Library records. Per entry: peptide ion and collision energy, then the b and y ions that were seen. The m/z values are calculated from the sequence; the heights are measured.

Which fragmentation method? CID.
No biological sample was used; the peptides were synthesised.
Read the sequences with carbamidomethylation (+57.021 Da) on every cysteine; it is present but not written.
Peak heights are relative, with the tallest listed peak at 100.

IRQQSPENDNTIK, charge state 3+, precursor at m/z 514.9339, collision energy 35
mz: 147.113 ab: 1 ion: y1
mz: 181.126 ab: 1 ion: y3++
mz: 238.147 ab: 1 ion: y4++
mz: 260.197 ab: 1 ion: y2
mz: 263.658 ab: 2 ion: b4++
mz: 270.192 ab: 3 ion: b2
mz: 307.174 ab: 23 ion: b5++
mz: 352.682 ab: 3 ion: y6++
mz: 355.701 ab: 4 ion: b6++
mz: 361.245 ab: 1 ion: y3
mz: 398.251 ab: 3 ion: b3
mz: 417.204 ab: 1 ion: y7++
mz: 420.222 ab: 15 ion: b7++
mz: 465.730 ab: 100 ion: y8++
mz: 475.287 ab: 4 ion: y4
mz: 477.244 ab: 4 ion: b8++
mz: 509.246 ab: 1 ion: y9++
mz: 526.310 ab: 10 ion: b4
mz: 534.757 ab: 1 ion: b9++
mz: 573.275 ab: 1 ion: y10++
mz: 590.314 ab: 5 ion: y5
mz: 591.779 ab: 2 ion: b10++
mz: 613.342 ab: 42 ion: b5
mz: 637.305 ab: 3 ion: y11++
mz: 642.302 ab: 3 ion: b11++
mz: 698.844 ab: 3 ion: b12++
mz: 704.357 ab: 20 ion: y6
mz: 710.394 ab: 1 ion: b6
mz: 715.355 ab: 2 ion: y12++
mz: 833.400 ab: 5 ion: y7
mz: 839.437 ab: 1 ion: b7
mz: 930.453 ab: 28 ion: y8
mz: 953.480 ab: 1 ion: b8
mz: 1017.485 ab: 1 ion: y9
mz: 1068.507 ab: 1 ion: b9
mz: 1145.543 ab: 1 ion: y10

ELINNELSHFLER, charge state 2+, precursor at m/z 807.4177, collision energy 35
mz: 243.134 ab: 5 ion: b2
mz: 304.162 ab: 7 ion: y2
mz: 356.218 ab: 3 ion: b3
mz: 394.706 ab: 1 ion: y6++
mz: 417.246 ab: 23 ion: y3
mz: 451.248 ab: 3 ion: y7++
mz: 470.261 ab: 1 ion: b4
mz: 515.769 ab: 2 ion: y8++
mz: 564.314 ab: 58 ion: y4
mz: 572.791 ab: 6 ion: y9++
mz: 584.304 ab: 6 ion: b5
mz: 599.299 ab: 1 ion: b10++
mz: 629.812 ab: 63 ion: y10++
mz: 655.841 ab: 1 ion: b11++
mz: 686.354 ab: 91 ion: y11++
mz: 701.373 ab: 60 ion: y5
mz: 713.346 ab: 12 ion: b6
mz: 720.362 ab: 3 ion: b12++
mz: 742.896 ab: 25 ion: y12++
mz: 788.405 ab: 100 ion: y6
mz: 826.430 ab: 2 ion: b7
mz: 901.489 ab: 68 ion: y7
mz: 913.463 ab: 2 ion: b8
mz: 1030.532 ab: 36 ion: y8
mz: 1050.521 ab: 17 ion: b9
mz: 1144.575 ab: 33 ion: y9
mz: 1197.590 ab: 18 ion: b10
mz: 1258.617 ab: 38 ion: y10
mz: 1310.674 ab: 10 ion: b11
mz: 1371.702 ab: 5 ion: y11
mz: 1439.717 ab: 13 ion: b12

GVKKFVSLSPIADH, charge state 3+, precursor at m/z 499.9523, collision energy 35
mz: 143.100 ab: 1 ion: b3++
mz: 156.077 ab: 8 ion: y1
mz: 157.097 ab: 4 ion: b2
mz: 207.147 ab: 1 ion: b4++
mz: 228.116 ab: 1 ion: y4++
mz: 271.104 ab: 4 ion: y2
mz: 276.642 ab: 60 ion: y5++
mz: 280.681 ab: 1 ion: b5++
mz: 285.192 ab: 1 ion: b3
mz: 320.158 ab: 16 ion: y6++
mz: 330.216 ab: 4 ion: b6++
mz: 342.141 ab: 14 ion: y3
mz: 373.732 ab: 6 ion: b7++
mz: 376.701 ab: 1 ion: y7++
mz: 413.287 ab: 2 ion: b4
mz: 420.217 ab: 1 ion: y8++
mz: 430.274 ab: 9 ion: b8++
mz: 455.225 ab: 19 ion: y4
mz: 473.790 ab: 23 ion: b9++
mz: 522.316 ab: 3 ion: b10++
mz: 543.285 ab: 1 ion: y10++
mz: 552.278 ab: 100 ion: y5
mz: 560.355 ab: 3 ion: b5
mz: 578.858 ab: 3 ion: b11++
mz: 607.332 ab: 4 ion: y11++
mz: 614.377 ab: 3 ion: b12++
mz: 639.310 ab: 42 ion: y6
mz: 659.424 ab: 13 ion: b6
mz: 671.890 ab: 34 ion: b13++
mz: 720.914 ab: 1 ion: y13++
mz: 746.456 ab: 16 ion: b7
mz: 752.394 ab: 6 ion: y7
mz: 839.426 ab: 6 ion: y8
mz: 859.540 ab: 13 ion: b8
mz: 938.494 ab: 1 ion: y9
mz: 946.572 ab: 17 ion: b9
mz: 1043.625 ab: 1 ion: b10
mz: 1085.563 ab: 1 ion: y10
mz: 1156.709 ab: 1 ion: b11

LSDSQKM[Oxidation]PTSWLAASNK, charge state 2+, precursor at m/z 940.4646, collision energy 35
mz: 316.150 ab: 1 ion: b3
mz: 348.188 ab: 7 ion: y3
mz: 403.182 ab: 2 ion: b4
mz: 419.225 ab: 11 ion: y4
mz: 452.216 ab: 1 ion: b8++
mz: 489.256 ab: 1 ion: y9++
mz: 490.262 ab: 14 ion: y5
mz: 531.241 ab: 10 ion: b5
mz: 546.255 ab: 2 ion: b10++
mz: 603.346 ab: 9 ion: y6
mz: 611.300 ab: 1 ion: y11++
mz: 639.295 ab: 1 ion: b11++
mz: 659.336 ab: 11 ion: b6
mz: 675.348 ab: 5 ion: y12++
mz: 731.356 ab: 2 ion: b13++
mz: 739.377 ab: 3 ion: y13++
mz: 766.874 ab: 3 ion: b14++
mz: 782.893 ab: 22 ion: y14++
mz: 789.425 ab: 13 ion: y7
mz: 806.371 ab: 25 ion: b7
mz: 810.390 ab: 7 ion: b15++
mz: 840.406 ab: 11 ion: y15++
mz: 867.412 ab: 2 ion: b16++
mz: 876.457 ab: 25 ion: y8
mz: 883.923 ab: 5 ion: y16++
mz: 903.424 ab: 4 ion: b8
mz: 977.505 ab: 4 ion: y9
mz: 1004.472 ab: 3 ion: b9
mz: 1074.558 ab: 100 ion: y10
mz: 1091.504 ab: 6 ion: b10
mz: 1221.593 ab: 35 ion: y11
mz: 1277.583 ab: 8 ion: b11
mz: 1349.688 ab: 11 ion: y12
mz: 1390.667 ab: 11 ion: b12
mz: 1461.704 ab: 6 ion: b13
mz: 1477.747 ab: 1 ion: y13
mz: 1532.741 ab: 9 ion: b14
mz: 1564.779 ab: 1 ion: y14
mz: 1619.773 ab: 4 ion: b15
mz: 1679.806 ab: 1 ion: y15
mz: 1733.816 ab: 1 ion: b16

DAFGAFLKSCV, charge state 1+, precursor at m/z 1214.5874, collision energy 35
mz: 365.149 ab: 1 ion: y3
mz: 391.161 ab: 4 ion: b4
mz: 462.198 ab: 7 ion: b5
mz: 493.244 ab: 42 ion: y4
mz: 606.328 ab: 34 ion: y5
mz: 609.267 ab: 28 ion: b6
mz: 722.351 ab: 59 ion: b7
mz: 753.396 ab: 23 ion: y6
mz: 824.433 ab: 7 ion: y7
mz: 850.446 ab: 10 ion: b8
mz: 881.455 ab: 24 ion: y8
mz: 937.478 ab: 100 ion: b9
mz: 1028.523 ab: 24 ion: y9
mz: 1097.508 ab: 67 ion: b10
mz: 1099.560 ab: 69 ion: y10

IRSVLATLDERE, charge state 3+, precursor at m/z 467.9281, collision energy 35
mz: 148.060 ab: 1 ion: y1
mz: 217.106 ab: 1 ion: y3++
mz: 270.192 ab: 1 ion: b2
mz: 274.619 ab: 1 ion: y4++
mz: 285.192 ab: 1 ion: b5++
mz: 304.162 ab: 2 ion: y2
mz: 320.711 ab: 5 ion: b6++
mz: 331.161 ab: 17 ion: y5++
mz: 357.224 ab: 5 ion: b3
mz: 371.235 ab: 11 ion: b7++
mz: 381.685 ab: 15 ion: y6++
mz: 417.204 ab: 4 ion: y7++
mz: 427.777 ab: 32 ion: b8++
mz: 433.204 ab: 16 ion: y3
mz: 456.293 ab: 23 ion: b4
mz: 485.290 ab: 15 ion: b9++
mz: 523.280 ab: 1 ion: y9++
mz: 548.231 ab: 100 ion: y4
mz: 566.796 ab: 1 ion: y10++
mz: 569.377 ab: 11 ion: b5
mz: 627.862 ab: 18 ion: b11++
mz: 640.414 ab: 13 ion: b6
mz: 661.315 ab: 13 ion: y5
mz: 741.462 ab: 13 ion: b7
mz: 762.363 ab: 4 ion: y6
mz: 833.400 ab: 1 ion: y7
mz: 854.546 ab: 1 ion: b8

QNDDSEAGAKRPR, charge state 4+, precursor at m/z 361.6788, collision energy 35
mz: 175.119 ab: 13 ion: y1
mz: 209.806 ab: 3 ion: y5+++
mz: 243.109 ab: 8 ion: b2
mz: 252.493 ab: 100 ion: y7+++
mz: 272.172 ab: 13 ion: y2
mz: 278.688 ab: 8 ion: y4++
mz: 378.235 ab: 98 ion: y7++
mz: 401.202 ab: 31 ion: y11+++
mz: 423.865 ab: 11 ion: b12+++
mz: 439.216 ab: 27 ion: y12+++
mz: 473.163 ab: 24 ion: b4
mz: 486.273 ab: 15 ion: y9++
mz: 560.195 ab: 3 ion: b5
mz: 601.300 ab: 10 ion: y11++
mz: 689.237 ab: 6 ion: b6

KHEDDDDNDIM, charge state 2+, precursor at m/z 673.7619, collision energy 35
mz: 263.142 ab: 2 ion: y2
mz: 266.161 ab: 1 ion: b2
mz: 313.132 ab: 1 ion: b5++
mz: 378.169 ab: 1 ion: y3
mz: 395.204 ab: 1 ion: b3
mz: 428.159 ab: 1 ion: b7++
mz: 485.181 ab: 1 ion: b8++
mz: 492.212 ab: 1 ion: y4
mz: 510.231 ab: 1 ion: b4
mz: 542.694 ab: 50 ion: b9++
mz: 599.236 ab: 100 ion: b10++
mz: 607.239 ab: 1 ion: y5
mz: 625.258 ab: 2 ion: b5
mz: 722.266 ab: 1 ion: y6
mz: 740.285 ab: 2 ion: b6
mz: 837.293 ab: 1 ion: y7
mz: 855.312 ab: 3 ion: b7
mz: 952.320 ab: 1 ion: y8
mz: 969.354 ab: 2 ion: b8
mz: 1081.363 ab: 1 ion: y9
mz: 1084.381 ab: 17 ion: b9
mz: 1197.465 ab: 6 ion: b10
mz: 1218.422 ab: 1 ion: y10

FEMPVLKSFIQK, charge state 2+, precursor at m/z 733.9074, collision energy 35
mz: 275.171 ab: 2 ion: y2
mz: 277.118 ab: 17 ion: b2
mz: 388.255 ab: 1 ion: y3
mz: 408.159 ab: 3 ion: b3
mz: 423.233 ab: 1 ion: b7++
mz: 432.271 ab: 1 ion: y7++
mz: 466.749 ab: 1 ion: b8++
mz: 505.212 ab: 1 ion: b4
mz: 530.332 ab: 57 ion: y9++
mz: 535.324 ab: 3 ion: y4
mz: 540.283 ab: 1 ion: b9++
mz: 595.852 ab: 100 ion: y10++
mz: 604.280 ab: 4 ion: b5
mz: 622.356 ab: 17 ion: y5
mz: 660.373 ab: 5 ion: y11++
mz: 660.855 ab: 5 ion: b11++
mz: 717.364 ab: 11 ion: b6
mz: 750.451 ab: 14 ion: y6
mz: 845.459 ab: 2 ion: b7
mz: 863.535 ab: 16 ion: y7
mz: 932.491 ab: 3 ion: b8
mz: 962.603 ab: 6 ion: y8
mz: 1059.656 ab: 62 ion: y9
mz: 1079.559 ab: 4 ion: b9
mz: 1190.697 ab: 8 ion: y10
mz: 1192.643 ab: 11 ion: b10
mz: 1319.739 ab: 1 ion: y11
mz: 1320.702 ab: 6 ion: b11

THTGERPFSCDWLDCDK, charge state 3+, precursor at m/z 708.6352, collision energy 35
mz: 211.589 ab: 1 ion: y3++
mz: 239.114 ab: 10 ion: b2
mz: 262.140 ab: 1 ion: y2
mz: 269.102 ab: 1 ion: y4++
mz: 340.162 ab: 2 ion: b3
mz: 341.667 ab: 1 ion: b6++
mz: 390.193 ab: 1 ion: b7++
mz: 397.183 ab: 1 ion: b4
mz: 418.684 ab: 1 ion: y6++
mz: 422.170 ab: 8 ion: y3
mz: 463.728 ab: 1 ion: b8++
mz: 476.197 ab: 1 ion: y7++
mz: 507.244 ab: 1 ion: b9++
mz: 526.226 ab: 1 ion: b5
mz: 537.197 ab: 2 ion: y4
mz: 556.213 ab: 1 ion: y8++
mz: 587.259 ab: 2 ion: b10++
mz: 599.729 ab: 1 ion: y9++
mz: 644.772 ab: 6 ion: b11++
mz: 650.281 ab: 3 ion: y5
mz: 673.263 ab: 1 ion: y10++
mz: 682.327 ab: 16 ion: b6
mz: 721.789 ab: 1 ion: y11++
mz: 737.812 ab: 2 ion: b12++
mz: 779.379 ab: 1 ion: b7
mz: 794.354 ab: 3 ion: b13++
mz: 799.840 ab: 3 ion: y12++
mz: 836.361 ab: 10 ion: y6
mz: 851.868 ab: 8 ion: b14++
mz: 864.361 ab: 1 ion: y13++
mz: 892.872 ab: 57 ion: y14++
mz: 926.448 ab: 1 ion: b8
mz: 931.883 ab: 1 ion: b15++
mz: 943.396 ab: 100 ion: y15++
mz: 951.388 ab: 2 ion: y7
mz: 989.396 ab: 6 ion: b16++
mz: 1011.925 ab: 1 ion: y16++
mz: 1013.480 ab: 1 ion: b9
mz: 1111.418 ab: 1 ion: y8
mz: 1173.511 ab: 1 ion: b10
mz: 1198.450 ab: 1 ion: y9
mz: 1288.537 ab: 1 ion: b11
mz: 1345.519 ab: 1 ion: y10
mz: 1442.572 ab: 1 ion: y11
mz: 1587.701 ab: 1 ion: b13

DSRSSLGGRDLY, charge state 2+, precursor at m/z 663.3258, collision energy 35
mz: 203.066 ab: 1 ion: b2
mz: 295.165 ab: 1 ion: y2
mz: 352.172 ab: 1 ion: b7++
mz: 359.167 ab: 1 ion: b3
mz: 397.214 ab: 1 ion: y7++
mz: 410.192 ab: 2 ion: y3
mz: 446.199 ab: 1 ion: b4
mz: 458.733 ab: 13 ion: b9++
mz: 484.246 ab: 1 ion: y9++
mz: 516.247 ab: 21 ion: b10++
mz: 533.231 ab: 1 ion: b5
mz: 562.296 ab: 1 ion: y10++
mz: 566.293 ab: 1 ion: y4
mz: 572.789 ab: 3 ion: b11++
mz: 605.812 ab: 100 ion: y11++
mz: 623.315 ab: 1 ion: y5
mz: 646.315 ab: 2 ion: b6
mz: 680.336 ab: 3 ion: y6
mz: 703.337 ab: 1 ion: b7
mz: 760.358 ab: 1 ion: b8
mz: 793.420 ab: 1 ion: y7
mz: 880.452 ab: 2 ion: y8
mz: 916.460 ab: 1 ion: b9
mz: 967.484 ab: 4 ion: y9
mz: 1031.486 ab: 1 ion: b10
mz: 1144.571 ab: 1 ion: b11
mz: 1210.617 ab: 1 ion: y11

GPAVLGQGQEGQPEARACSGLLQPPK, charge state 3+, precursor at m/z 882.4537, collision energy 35
mz: 325.187 ab: 3 ion: b4
mz: 341.218 ab: 8 ion: y3
mz: 348.226 ab: 1 ion: y6++
mz: 420.253 ab: 1 ion: y8++
mz: 438.271 ab: 8 ion: b5
mz: 469.277 ab: 1 ion: y4
mz: 495.293 ab: 4 ion: b6
mz: 500.268 ab: 1 ion: y9++
mz: 582.361 ab: 2 ion: y5
mz: 613.837 ab: 3 ion: y11++
mz: 623.351 ab: 4 ion: b7
mz: 649.356 ab: 8 ion: y12++
mz: 680.373 ab: 2 ion: b8
mz: 695.445 ab: 1 ion: y6
mz: 713.877 ab: 2 ion: y13++
mz: 752.466 ab: 3 ion: y7
mz: 762.404 ab: 45 ion: y14++
mz: 788.397 ab: 3 ion: b16++
mz: 808.431 ab: 9 ion: b9
mz: 823.916 ab: 3 ion: b17++
mz: 826.433 ab: 9 ion: y15++
mz: 839.499 ab: 8 ion: y8
mz: 854.944 ab: 25 ion: y16++
mz: 903.931 ab: 2 ion: b18++
mz: 919.465 ab: 13 ion: y17++
mz: 937.474 ab: 4 ion: b10
mz: 947.447 ab: 1 ion: b19++
mz: 983.494 ab: 10 ion: y18++
mz: 994.495 ab: 4 ion: b11
mz: 999.529 ab: 2 ion: y9
mz: 1012.005 ab: 36 ion: y19++
mz: 1032.500 ab: 2 ion: b21++
mz: 1070.566 ab: 3 ion: y10
mz: 1076.034 ab: 14 ion: y20++
mz: 1104.545 ab: 100 ion: y21++
mz: 1122.554 ab: 13 ion: b12
mz: 1153.071 ab: 12 ion: b23++
mz: 1161.087 ab: 67 ion: y22++
mz: 1201.598 ab: 1 ion: b24++
mz: 1210.621 ab: 7 ion: y23++
mz: 1219.607 ab: 1 ion: b13
mz: 1226.667 ab: 1 ion: y11
mz: 1246.140 ab: 4 ion: y24++
mz: 1294.666 ab: 1 ion: y25++
mz: 1297.704 ab: 1 ion: y12
mz: 1348.649 ab: 2 ion: b14
mz: 1419.686 ab: 1 ion: b15
mz: 1426.747 ab: 1 ion: y13
mz: 1523.800 ab: 1 ion: y14
mz: 1575.787 ab: 1 ion: b16
mz: 1646.824 ab: 1 ion: b17
mz: 1708.880 ab: 1 ion: y16
mz: 1837.922 ab: 1 ion: y17

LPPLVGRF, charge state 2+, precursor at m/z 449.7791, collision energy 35
mz: 166.086 ab: 1 ion: y1
mz: 211.144 ab: 26 ion: b2
mz: 296.184 ab: 1 ion: y5++
mz: 308.197 ab: 1 ion: b3
mz: 322.187 ab: 1 ion: y2
mz: 344.711 ab: 31 ion: y6++
mz: 367.240 ab: 6 ion: b7++
mz: 379.209 ab: 7 ion: y3
mz: 393.237 ab: 86 ion: y7++
mz: 421.281 ab: 4 ion: b4
mz: 478.277 ab: 7 ion: y4
mz: 520.349 ab: 6 ion: b5
mz: 577.371 ab: 1 ion: b6
mz: 591.361 ab: 3 ion: y5
mz: 688.414 ab: 100 ion: y6
mz: 733.472 ab: 2 ion: b7
mz: 785.467 ab: 1 ion: y7

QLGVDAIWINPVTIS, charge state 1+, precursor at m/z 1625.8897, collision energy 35
mz: 516.303 ab: 3 ion: y5
mz: 584.304 ab: 2 ion: b6
mz: 630.346 ab: 6 ion: y6
mz: 697.388 ab: 7 ion: b7
mz: 743.430 ab: 2 ion: y7
mz: 883.467 ab: 16 ion: b8
mz: 929.509 ab: 31 ion: y8
mz: 996.551 ab: 47 ion: b9
mz: 1042.593 ab: 5 ion: y9
mz: 1110.594 ab: 52 ion: b10
mz: 1113.630 ab: 2 ion: y10
mz: 1207.647 ab: 3 ion: b11
mz: 1306.715 ab: 30 ion: b12
mz: 1327.726 ab: 1 ion: y12
mz: 1384.747 ab: 7 ion: y13
mz: 1407.763 ab: 30 ion: b13
mz: 1520.847 ab: 100 ion: b14